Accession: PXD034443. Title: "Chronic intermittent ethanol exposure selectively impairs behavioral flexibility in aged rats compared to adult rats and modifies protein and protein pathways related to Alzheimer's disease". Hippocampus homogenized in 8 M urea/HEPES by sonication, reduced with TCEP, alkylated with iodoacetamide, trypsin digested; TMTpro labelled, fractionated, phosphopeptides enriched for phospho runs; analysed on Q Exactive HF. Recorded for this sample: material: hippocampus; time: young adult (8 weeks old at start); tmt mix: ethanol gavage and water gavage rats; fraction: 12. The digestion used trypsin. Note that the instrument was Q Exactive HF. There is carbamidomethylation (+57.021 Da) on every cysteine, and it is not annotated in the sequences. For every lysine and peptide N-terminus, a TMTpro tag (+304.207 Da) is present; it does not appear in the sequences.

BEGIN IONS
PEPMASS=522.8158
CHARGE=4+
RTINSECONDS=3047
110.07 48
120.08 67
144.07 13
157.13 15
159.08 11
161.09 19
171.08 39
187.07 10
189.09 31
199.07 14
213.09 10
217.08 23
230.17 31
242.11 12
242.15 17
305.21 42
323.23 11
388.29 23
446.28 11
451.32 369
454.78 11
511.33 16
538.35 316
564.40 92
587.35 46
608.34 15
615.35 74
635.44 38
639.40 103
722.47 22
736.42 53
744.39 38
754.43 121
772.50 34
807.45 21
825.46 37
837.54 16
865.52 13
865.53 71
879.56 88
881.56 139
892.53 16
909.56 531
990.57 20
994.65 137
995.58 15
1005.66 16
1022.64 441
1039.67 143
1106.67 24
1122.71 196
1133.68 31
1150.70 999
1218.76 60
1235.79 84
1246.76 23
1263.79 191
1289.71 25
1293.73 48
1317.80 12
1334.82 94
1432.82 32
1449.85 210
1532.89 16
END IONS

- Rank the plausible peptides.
  RLPTHIQLADTSK - very strong

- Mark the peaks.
  y1 (451.32); y2 (538.35); y3 (639.40); y4 (754.43); y5 (825.46); b4 (772.50); b5 (909.56); b6 (1022.64); b7 (1150.70); b8 (1263.79); b9 (1334.82); b10 (1449.85); y4-18 (736.42); y5-18 (807.45); b5-17 (892.53); b5-18^2+ (446.28); b7-17 (1133.68); b8-17 (1246.76); b9-17 (1317.80); b10-17 (1432.82); b11-18 (1532.89); a5 (881.56); a6 (994.65); a7 (1122.71); a8 (1235.79); internal-AD-28 (159.08); internal-TS-28 (161.09); internal-TS-18 (171.08); internal-AD (187.07); internal-TS (189.09); internal-DT-18 (199.07); internal-DT (217.08); internal-IQ (242.15); Imm-H (110.07); tag ion (305.21)

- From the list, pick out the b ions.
  b4, b5, b6, b7, b8, b9 and b10.

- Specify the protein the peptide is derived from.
  Muscular LMNA-interacting protein (Mlip, A0A096MK47), residues 36 to 48.

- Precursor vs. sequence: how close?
  Calculated m/z: 522.8160; error: -0.3 ppm.